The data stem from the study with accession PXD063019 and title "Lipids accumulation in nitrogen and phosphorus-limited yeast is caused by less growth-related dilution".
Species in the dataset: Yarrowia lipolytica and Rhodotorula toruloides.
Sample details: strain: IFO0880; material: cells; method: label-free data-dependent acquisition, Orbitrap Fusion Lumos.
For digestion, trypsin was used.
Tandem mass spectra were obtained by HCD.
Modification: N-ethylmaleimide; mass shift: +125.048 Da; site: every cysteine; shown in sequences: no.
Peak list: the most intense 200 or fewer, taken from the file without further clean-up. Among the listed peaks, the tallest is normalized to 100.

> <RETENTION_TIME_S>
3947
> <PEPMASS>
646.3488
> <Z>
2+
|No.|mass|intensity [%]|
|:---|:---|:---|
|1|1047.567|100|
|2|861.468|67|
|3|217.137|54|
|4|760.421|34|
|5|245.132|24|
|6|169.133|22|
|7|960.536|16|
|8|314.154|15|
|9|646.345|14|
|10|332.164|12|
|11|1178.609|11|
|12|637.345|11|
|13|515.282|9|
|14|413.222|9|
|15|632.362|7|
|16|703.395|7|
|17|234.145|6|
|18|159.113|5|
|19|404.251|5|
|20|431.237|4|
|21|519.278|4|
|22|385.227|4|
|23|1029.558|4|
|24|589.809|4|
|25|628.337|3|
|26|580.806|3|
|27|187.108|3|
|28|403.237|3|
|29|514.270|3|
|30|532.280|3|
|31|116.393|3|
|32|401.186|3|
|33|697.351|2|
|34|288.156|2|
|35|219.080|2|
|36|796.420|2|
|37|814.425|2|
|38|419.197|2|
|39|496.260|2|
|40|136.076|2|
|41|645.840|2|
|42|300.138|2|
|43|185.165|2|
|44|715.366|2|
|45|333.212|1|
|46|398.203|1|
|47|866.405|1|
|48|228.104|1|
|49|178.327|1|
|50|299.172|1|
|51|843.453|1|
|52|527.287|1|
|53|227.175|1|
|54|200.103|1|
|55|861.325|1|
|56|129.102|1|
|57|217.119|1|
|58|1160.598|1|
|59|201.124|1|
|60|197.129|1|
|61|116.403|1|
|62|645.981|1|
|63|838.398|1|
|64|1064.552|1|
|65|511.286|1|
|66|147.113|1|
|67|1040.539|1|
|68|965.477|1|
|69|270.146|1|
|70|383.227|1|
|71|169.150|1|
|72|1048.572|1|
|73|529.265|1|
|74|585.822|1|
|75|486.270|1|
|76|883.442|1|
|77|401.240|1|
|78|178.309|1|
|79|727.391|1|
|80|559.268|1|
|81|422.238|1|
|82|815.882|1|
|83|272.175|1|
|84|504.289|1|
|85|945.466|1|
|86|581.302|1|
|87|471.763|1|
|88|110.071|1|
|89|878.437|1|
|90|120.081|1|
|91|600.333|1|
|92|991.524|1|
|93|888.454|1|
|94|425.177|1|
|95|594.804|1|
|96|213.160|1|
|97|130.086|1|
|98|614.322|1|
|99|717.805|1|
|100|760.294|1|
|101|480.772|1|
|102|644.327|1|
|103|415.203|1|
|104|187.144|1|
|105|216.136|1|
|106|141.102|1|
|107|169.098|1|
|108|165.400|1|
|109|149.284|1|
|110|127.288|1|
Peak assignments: 147.11 = y1 | 234.15 = y2 | 333.21 = y3 | 404.25 = y4 | 519.28 = y5 | 632.36 = y6 | 703.40 = y7 | 760.42 = y8 | 861.47 = y9 | 960.54 = y10 | 480.77 = y10^2+ | 1047.57 = y11 | 1178.61 = y12 | 589.81 = y12^2+ | 245.13 = b2 | 332.16 = b3 | 431.24 = b4 | 532.28 = b5 | 888.45 = b9 | 129.10 = y1-18 | 130.09 = y1-17 | 216.14 = y2-18 | 217.12 = y2-17 | 843.45 = y9-18 | 471.76 = y10-18^2+ | 1029.56 = y11-18 | 515.28 = y11-18^2+ | 1160.60 = y12-18 | 580.81 = y12-18^2+ | 314.15 = b3-18 | 413.22 = b4-18 | 514.27 = b5-18 | 1040.54 = b11-18 | 217.14 = a2 | 403.24 = a4 | 504.29 = a5 | 637.35 = precursor-18^2+ | 159.11 = int SV-28 | 169.10 = int SV-18 | 187.11 = int SV | 201.12 = int VT | 219.08 = int MS | 270.15 = int SVT-18 | 288.16 = int SVT | 419.20 = int MSVT | 581.30 = y12-18^2+ 13C | 1048.57 = y11 13C
Suggested sequence: IMSVTGALDAVSK [0.99]
Modifications: none
Calculated mass: 1290.6853 Da
Error: -1.8 ppm
Intensity explained: 80%
Protein's organism: Rhodotorula toruloides
Precursor neutral mass: 1290.683 Da
Residues whose order the peaks leave open: none